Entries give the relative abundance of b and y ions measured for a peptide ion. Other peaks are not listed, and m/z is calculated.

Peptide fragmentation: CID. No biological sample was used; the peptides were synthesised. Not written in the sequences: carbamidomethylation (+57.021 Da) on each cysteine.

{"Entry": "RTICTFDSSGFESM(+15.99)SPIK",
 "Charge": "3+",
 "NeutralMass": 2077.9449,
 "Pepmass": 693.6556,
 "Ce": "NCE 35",
 "mzs": [258.156, 260.197, 266.139, 296.162, 339.678, 357.250, 371.240, 390.197, 404.199, 444.282, 447.711, 477.734, 491.227, 506.244, 531.271, 534.743, 549.760, 563.253, 591.317, 593.276, 632.318, 636.788, 650.790, 678.349, 701.309, 744.825, 774.848, 779.387, 807.392, 818.343, 854.863, 861.859, 894.414, 910.385, 911.405, 954.460, 961.929, 966.927, 981.446, 1011.482, 1068.478, 1098.514, 1125.499, 1185.546, 1272.568, 1300.573, 1401.610],
 "intensities": [4, 9, 2, 2, 5, 18, 11, 2, 15, 48, 8, 19, 20, 20, 16, 11, 19, 29, 35, 15, 21, 36, 52, 100, 10, 14, 4, 15, 77, 46, 10, 22, 17, 10, 4, 31, 5, 41, 12, 34, 14, 7, 26, 3, 2, 4, 1],
 "assignment": ["b2", "y2", "b4^2", "y5^2", "y6^2", "y3", "b3", "b6^2", "y7^2", "y4", "b7^2", "y8^2", "b8^2", "y9^2", "b4", "b9^2", "y10^2", "b10^2", "y5", "y11^2", "b5", "b11^2", "y12^2", "y6", "b12^2", "b13^2", "y14^2", "b6", "y7", "b14^2", "y15^2", "b15^2", "b7", "b16^2", "y16^2", "y8", "y17^2", "b17^2", "b8", "y9", "b9", "y10", "b10", "y11", "b11", "y12", "b12"]}

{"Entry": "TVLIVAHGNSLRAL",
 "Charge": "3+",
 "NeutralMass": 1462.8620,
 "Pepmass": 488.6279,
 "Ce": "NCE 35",
 "mzs": [132.102, 201.123, 203.139, 314.207, 359.240, 365.714, 367.732, 396.242, 427.292, 434.243, 453.264, 469.762, 472.324, 496.780, 519.296, 526.360, 553.322, 559.356, 575.838, 597.397, 632.380, 666.891, 673.399, 681.914, 730.421, 734.456, 791.477, 867.480, 905.520, 938.517, 992.552, 1037.585],
 "intensities": [1, 13, 1, 3, 1, 1, 1, 1, 2, 1, 1, 5, 1, 1, 8, 1, 1, 1, 14, 1, 100, 1, 1, 1, 1, 1, 1, 1, 1, 1, 1, 1],
 "assignment": ["y1", "b2", "y2", "b3", "y3", "y7^2", "b7^2", "b8^2", "b4", "y8^2", "b9^2", "y9^2", "y4", "b10^2", "y10^2", "b5", "b11^2", "y5", "y11^2", "b6", "y12^2", "b13^2", "y6", "y13^2", "y7", "b7", "b8", "y8", "b9", "y9", "b10", "y10"]}

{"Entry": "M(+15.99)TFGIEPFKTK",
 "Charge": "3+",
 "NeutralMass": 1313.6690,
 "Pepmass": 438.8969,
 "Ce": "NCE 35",
 "mzs": [147.113, 248.160, 249.090, 262.166, 310.692, 375.213, 376.255, 396.159, 431.755, 453.180, 460.266, 523.324, 533.800, 534.265, 566.264, 584.324, 584.789, 620.377, 695.307, 749.419, 792.360, 862.503, 919.525, 939.428, 1066.593, 1067.523],
 "intensities": [1, 2, 11, 1, 91, 7, 4, 8, 1, 4, 68, 5, 100, 100, 12, 12, 13, 66, 5, 4, 1, 1, 1, 1, 1, 1],
 "assignment": ["y1", "y2", "b2", "y4^2", "y5^2", "y6^2", "y3", "b3", "y7^2", "b4", "y8^2", "y4", "y9^2", "b9^2", "b5", "y10^2", "b10^2", "y5", "b6", "y6", "b7", "y7", "y8", "b8", "y9", "b9"]}

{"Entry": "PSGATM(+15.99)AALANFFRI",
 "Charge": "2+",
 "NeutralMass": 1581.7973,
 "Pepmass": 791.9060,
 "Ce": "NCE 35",
 "mzs": [242.114, 288.203, 313.151, 414.198, 435.271, 476.274, 561.234, 582.340, 585.310, 632.271, 635.834, 671.353, 696.383, 703.308, 726.359, 767.420, 816.392, 880.504, 887.429, 951.541, 1001.472, 1022.578, 1148.541, 1169.614, 1270.661, 1295.609, 1341.698, 1398.720, 1451.710, 1485.752],
 "intensities": [3, 9, 10, 6, 22, 1, 6, 33, 1, 13, 2, 1, 70, 24, 41, 100, 17, 88, 18, 80, 9, 62, 7, 28, 26, 4, 5, 11, 1, 4],
 "assignment": ["b3", "y2", "b4", "b5", "y3", "y8^2", "b6", "y4", "y10^2", "b7", "y11^2", "y12^2", "y5", "b8", "b14^2", "y6", "b9", "y7", "b10", "y8", "b11", "y9", "b12", "y10", "y11", "b13", "y12", "y13", "b14", "y14"]}

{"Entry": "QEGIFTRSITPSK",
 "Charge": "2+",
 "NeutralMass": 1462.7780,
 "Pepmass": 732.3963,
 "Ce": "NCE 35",
 "mzs": [234.145, 258.108, 315.130, 331.198, 428.214, 432.245, 445.259, 460.235, 518.793, 545.329, 567.301, 575.282, 575.335, 603.846, 632.361, 659.344, 668.367, 676.330, 788.462, 832.431, 889.510, 919.463, 1032.547, 1036.579, 1133.595, 1149.663, 1206.684, 1230.648, 1317.680, 1335.727],
 "intensities": [6, 5, 6, 75, 3, 19, 1, 3, 5, 3, 1, 2, 2, 68, 10, 16, 20, 6, 11, 6, 18, 3, 29, 41, 100, 2, 23, 1, 9, 5],
 "assignment": ["y2", "b2", "b3", "y3", "b4", "y4", "y8^2", "b8^2", "y9^2", "y5", "b10^2", "b5", "y10^2", "y11^2", "y6", "b12^2", "y12^2", "b6", "y7", "b7", "y8", "b8", "b9", "y9", "b10", "y10", "y11", "b11", "b12", "y12"]}

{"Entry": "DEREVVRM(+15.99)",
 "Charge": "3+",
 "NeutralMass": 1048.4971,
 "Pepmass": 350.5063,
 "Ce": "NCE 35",
 "mzs": [166.053, 201.093, 211.115, 245.077, 260.649, 265.614, 315.148, 322.154, 364.682, 401.178, 403.221, 421.223, 442.733, 467.742, 520.291, 530.221, 629.289, 649.334, 728.357],
 "intensities": [7, 1, 12, 12, 8, 10, 41, 36, 7, 2, 58, 100, 22, 4, 6, 19, 13, 1, 1],
 "assignment": ["y1", "b3^2", "y3^2", "b2", "y4^2", "b4^2", "b5^2", "y2", "b6^2", "b3", "y6^2", "y3", "b7^2", "y7^2", "y4", "b4", "b5", "y5", "b6"]}

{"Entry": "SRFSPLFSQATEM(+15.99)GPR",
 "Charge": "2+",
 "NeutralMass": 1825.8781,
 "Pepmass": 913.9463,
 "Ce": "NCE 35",
 "mzs": [272.172, 329.193, 391.209, 453.211, 476.229, 478.241, 570.261, 575.294, 605.271, 675.330, 676.336, 688.378, 706.319, 718.846, 777.356, 778.364, 835.446, 870.430, 905.415, 922.478, 992.447, 1050.537, 1121.574, 1139.515, 1222.621, 1252.599, 1349.652, 1351.664, 1436.684, 1498.699, 1555.721, 1583.752, 1652.774],
 "intensities": [2, 6, 3, 1, 18, 6, 1, 3, 2, 2, 1, 6, 6, 4, 15, 5, 18, 18, 100, 2, 11, 10, 7, 11, 6, 5, 13, 51, 5, 5, 3, 9, 5],
 "assignment": ["y2", "y3", "b3", "y8^2", "y4", "b4", "y10^2", "b5", "y5", "y12^2", "b12^2", "b6", "y6", "y13^2", "y7", "b14^2", "b7", "y15^2", "y8", "b8", "y9", "b9", "b10", "y10", "b11", "y11", "y12", "b12", "y13", "b13", "b14", "y14", "b15"]}

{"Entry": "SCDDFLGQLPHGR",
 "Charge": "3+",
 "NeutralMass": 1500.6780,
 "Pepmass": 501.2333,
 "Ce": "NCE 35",
 "mzs": [175.119, 185.103, 232.140, 233.630, 248.070, 290.172, 354.201, 363.097, 369.199, 382.712, 439.254, 466.252, 478.124, 512.788, 570.301, 579.336, 625.192, 627.815, 635.780, 664.290, 707.395, 707.830, 738.276, 764.416, 795.298, 877.500, 923.356, 1024.569, 1036.440],
 "intensities": [3, 2, 2, 8, 18, 4, 2, 7, 4, 29, 18, 47, 7, 11, 25, 8, 5, 100, 12, 1, 6, 6, 8, 6, 1, 1, 7, 1, 2],
 "assignment": ["y1", "y3^2", "y2", "y4^2", "b2", "y5^2", "y6^2", "b3", "y3", "y7^2", "y8^2", "y4", "b4", "y9^2", "y10^2", "y5", "b5", "y11^2", "b11^2", "b12^2", "y6", "y12^2", "b6", "y7", "b7", "y8", "b8", "y9", "b9"]}

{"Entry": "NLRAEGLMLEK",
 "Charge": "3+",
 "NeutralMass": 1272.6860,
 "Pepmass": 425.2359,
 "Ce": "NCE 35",
 "mzs": [147.113, 192.621, 195.123, 228.134, 228.140, 260.644, 276.155, 292.661, 317.186, 321.172, 345.696, 377.714, 384.235, 389.239, 410.218, 455.272, 520.280, 523.787, 564.298, 580.329, 584.315, 633.364, 641.337, 690.385, 754.421, 885.461, 890.465, 998.545],
 "intensities": [10, 1, 2, 14, 14, 18, 11, 15, 6, 2, 15, 15, 5, 39, 11, 2, 50, 100, 16, 13, 9, 4, 6, 15, 8, 1, 2, 1],
 "assignment": ["y1", "b3^2", "y3^2", "b2", "b4^2", "y4^2", "y2", "b5^2", "y5^2", "b6^2", "y6^2", "b7^2", "b3", "y3", "y7^2", "b4", "y4", "y9^2", "b10^2", "y10^2", "b5", "y5", "b6", "y6", "b7", "b8", "y8", "b9"]}

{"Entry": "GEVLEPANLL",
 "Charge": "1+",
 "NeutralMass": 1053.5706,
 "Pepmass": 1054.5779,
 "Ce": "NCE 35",
 "mzs": [359.229, 430.266, 527.319, 528.266, 625.319, 656.361, 696.356, 769.445, 810.399, 868.514, 923.483],
 "intensities": [1, 1, 100, 6, 2, 7, 7, 6, 19, 2, 61],
 "assignment": ["y3", "y4", "y5", "b5", "b6", "y6", "b7", "y7", "b8", "y8", "b9"]}

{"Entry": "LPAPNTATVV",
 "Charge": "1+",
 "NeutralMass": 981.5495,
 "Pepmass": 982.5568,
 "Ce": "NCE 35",
 "mzs": [282.181, 379.234, 389.239, 490.287, 493.277, 594.325, 604.330, 665.362, 701.383, 766.409, 772.420, 865.478, 869.473],
 "intensities": [1, 1, 1, 2, 9, 12, 3, 40, 100, 30, 21, 78, 19],
 "assignment": ["b3", "b4", "y4", "y5", "b5", "b6", "y6", "b7", "y7", "b8", "y8", "b9", "y9"]}

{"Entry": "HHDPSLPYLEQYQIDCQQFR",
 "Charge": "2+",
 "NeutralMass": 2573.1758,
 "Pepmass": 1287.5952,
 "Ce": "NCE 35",
 "mzs": [390.152, 450.246, 487.205, 574.237, 578.305, 659.315, 687.321, 693.317, 738.335, 784.374, 814.380, 853.362, 861.418, 895.912, 918.931, 944.438, 947.437, 966.446, 1000.980, 1060.521, 1094.505, 1127.005, 1150.536, 1189.564, 1200.539, 1257.568, 1317.622, 1385.627, 1480.686, 1514.669, 1608.744, 1627.753, 1721.828, 1790.817, 1836.855, 1887.869],
 "intensities": [19, 3, 1, 3, 3, 5, 28, 1, 95, 2, 1, 26, 1, 2, 4, 11, 7, 11, 4, 15, 27, 1, 8, 23, 4, 27, 8, 28, 13, 29, 8, 12, 14, 2, 60, 100],
 "assignment": ["b3", "y3", "b4", "b5", "y4", "b11^2", "b6", "y10^2", "y5", "b7", "y12^2", "y6", "b14^2", "y13^2", "b15^2", "y14^2", "b8", "y7", "y15^2", "b9", "y8", "b18^2", "y18^2", "b10", "b19^2", "y9", "b11", "y10", "b12", "y11", "b13", "y12", "b14", "y13", "b15", "y14"]}

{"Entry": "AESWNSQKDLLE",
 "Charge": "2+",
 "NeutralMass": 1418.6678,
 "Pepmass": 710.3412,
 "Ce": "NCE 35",
 "mzs": [201.087, 261.145, 288.119, 374.229, 474.198, 489.255, 523.731, 580.273, 588.241, 610.301, 617.350, 636.815, 675.273, 745.409, 803.332, 832.441, 931.427, 946.484, 1046.454, 1132.563, 1159.538, 1219.595, 1272.622],
 "intensities": [1, 22, 2, 2, 1, 3, 6, 56, 5, 15, 12, 100, 3, 4, 8, 9, 7, 8, 7, 2, 58, 4, 11],
 "assignment": ["b2", "y2", "b3", "y3", "b4", "y4", "b9^2", "b10^2", "b5", "y10^2", "y5", "b11^2", "b6", "y6", "b7", "y7", "b8", "y8", "b9", "y9", "b10", "y10", "b11"]}

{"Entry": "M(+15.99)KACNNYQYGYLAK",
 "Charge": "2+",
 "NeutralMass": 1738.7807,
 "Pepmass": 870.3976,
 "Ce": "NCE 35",
 "mzs": [276.138, 331.234, 347.175, 449.681, 494.297, 503.256, 507.205, 513.710, 551.319, 560.277, 595.242, 617.299, 621.248, 697.314, 705.284, 714.382, 732.832, 735.291, 761.826, 796.880, 797.345, 842.441, 898.355, 1005.504, 1026.413, 1119.547, 1189.476, 1233.590, 1246.498, 1393.620, 1409.561, 1464.658, 1522.645, 1593.682],
 "intensities": [20, 32, 24, 4, 20, 8, 16, 5, 62, 5, 9, 2, 5, 12, 26, 73, 10, 20, 10, 20, 22, 60, 14, 30, 22, 36, 17, 34, 9, 65, 28, 100, 25, 10],
 "assignment": ["b2", "y3", "b3", "b7^2", "y4", "y8^2", "b4", "b8^2", "y5", "y9^2", "b9^2", "y10^2", "b5", "y11^2", "b11^2", "y6", "y12^2", "b6", "b12^2", "y13^2", "b13^2", "y7", "b7", "y8", "b8", "y9", "b9", "y10", "b10", "y11", "b11", "y12", "b12", "b13"]}